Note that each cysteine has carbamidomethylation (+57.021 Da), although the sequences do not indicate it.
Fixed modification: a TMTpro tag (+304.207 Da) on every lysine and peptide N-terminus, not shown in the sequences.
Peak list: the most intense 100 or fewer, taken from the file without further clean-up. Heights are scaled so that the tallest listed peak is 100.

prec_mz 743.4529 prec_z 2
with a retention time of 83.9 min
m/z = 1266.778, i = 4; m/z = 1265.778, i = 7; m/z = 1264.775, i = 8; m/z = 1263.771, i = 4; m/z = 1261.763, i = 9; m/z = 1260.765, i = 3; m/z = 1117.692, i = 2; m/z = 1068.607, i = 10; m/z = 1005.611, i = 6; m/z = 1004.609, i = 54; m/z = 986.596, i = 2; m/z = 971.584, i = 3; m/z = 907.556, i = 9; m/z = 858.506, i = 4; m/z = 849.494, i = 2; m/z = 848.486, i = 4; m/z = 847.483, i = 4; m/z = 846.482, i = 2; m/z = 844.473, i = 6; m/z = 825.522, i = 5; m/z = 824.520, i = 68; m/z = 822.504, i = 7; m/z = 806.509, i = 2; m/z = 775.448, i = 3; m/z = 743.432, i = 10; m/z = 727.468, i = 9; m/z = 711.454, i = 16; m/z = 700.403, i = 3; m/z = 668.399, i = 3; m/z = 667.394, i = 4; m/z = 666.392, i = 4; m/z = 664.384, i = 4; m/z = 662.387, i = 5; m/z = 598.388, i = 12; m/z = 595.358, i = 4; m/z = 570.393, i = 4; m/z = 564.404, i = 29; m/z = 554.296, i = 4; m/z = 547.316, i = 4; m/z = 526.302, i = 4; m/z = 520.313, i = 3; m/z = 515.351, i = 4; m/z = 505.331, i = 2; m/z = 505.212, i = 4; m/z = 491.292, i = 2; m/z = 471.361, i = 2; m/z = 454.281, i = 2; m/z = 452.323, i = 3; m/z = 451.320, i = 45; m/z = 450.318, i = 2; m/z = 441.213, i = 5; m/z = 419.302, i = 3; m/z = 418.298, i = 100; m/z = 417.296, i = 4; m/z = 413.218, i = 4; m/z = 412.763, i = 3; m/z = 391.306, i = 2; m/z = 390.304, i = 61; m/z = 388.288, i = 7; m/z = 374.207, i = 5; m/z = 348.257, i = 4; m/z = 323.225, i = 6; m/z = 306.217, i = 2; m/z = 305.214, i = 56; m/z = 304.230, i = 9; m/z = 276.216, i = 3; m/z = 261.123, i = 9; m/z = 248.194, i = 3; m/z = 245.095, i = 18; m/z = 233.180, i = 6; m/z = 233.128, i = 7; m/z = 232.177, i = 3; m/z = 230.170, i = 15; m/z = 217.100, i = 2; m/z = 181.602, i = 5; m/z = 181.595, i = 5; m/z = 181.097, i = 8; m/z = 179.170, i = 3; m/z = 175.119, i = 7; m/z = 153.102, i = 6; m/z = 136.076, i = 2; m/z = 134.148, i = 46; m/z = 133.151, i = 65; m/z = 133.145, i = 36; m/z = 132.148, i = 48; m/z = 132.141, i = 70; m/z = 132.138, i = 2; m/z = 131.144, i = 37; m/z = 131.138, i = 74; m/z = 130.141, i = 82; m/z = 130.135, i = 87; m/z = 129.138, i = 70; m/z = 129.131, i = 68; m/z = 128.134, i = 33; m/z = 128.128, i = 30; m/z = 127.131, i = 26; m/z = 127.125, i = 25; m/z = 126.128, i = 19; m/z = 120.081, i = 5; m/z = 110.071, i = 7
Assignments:
451.32: y(1) +K
564.40: y(2) +L
727.47: y(3) +Y
824.52: y(4) +P
412.76: y(4)(2+)
1068.61: y(6) +PM[+15.9949]
418.30: b(1) +L
515.35: b(2) +P
662.39: b(3) +M[+15.9949]
806.51: y(4)-18
907.56: y(5)-64
1004.61: y(6)-64
598.39: b(3)-64
858.51: b(5)-64
971.58: b(6)-64
390.30: a(1)
711.45: prec-64(2+)
217.10: internal PM[+15.9949]-28
233.13: internal PY-28
245.10: internal PM[+15.9949]
261.12: internal PY
374.21: internal PYL
505.21: internal PM[+15.9949]PY
136.08: imm. Y
305.21: whole tag
126.13: tag reporter
127.13: tag reporter
127.13: tag reporter
128.13: tag reporter
128.13: tag reporter
129.13: tag reporter
129.14: tag reporter
130.14: tag reporter
130.14: tag reporter
131.14: tag reporter
131.14: tag reporter
132.14: tag reporter
132.14: tag reporter
132.15: tag reporter
133.15: tag reporter
133.15: tag reporter
134.15: tag reporter
306.22: whole tag M+1
391.31: a(1) M+1
419.30: b(1) M+1
452.32: y(1) M+1
825.52: y(4) M+1
1005.61: y(6)-64 M+1
Peptide call: LPM[+15.9949]PYLK
Probability correct: 0.99
Modifications: oxidation on M3 | Precursor error: -0.6 ppm | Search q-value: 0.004 | Precursor neutral mass: 1484.891 Da | Order not shown by the fragments: none

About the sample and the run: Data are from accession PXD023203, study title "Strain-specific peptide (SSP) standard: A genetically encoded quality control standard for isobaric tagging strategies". The sample was prepared from Mus musculus. Recorded for this sample: material: liver; mixed channels: liver from 8 mouse strains (129S1/SvImJ, A/J, C57BL/6J, CAST/EiJ, NOD/ShiLtJ, NZO/HlLtJ, PWK/PhJ, WSB/EiJ). Digested with trypsin. For these measurements the instrument was Orbitrap Eclipse and fragmentation was done by HCD.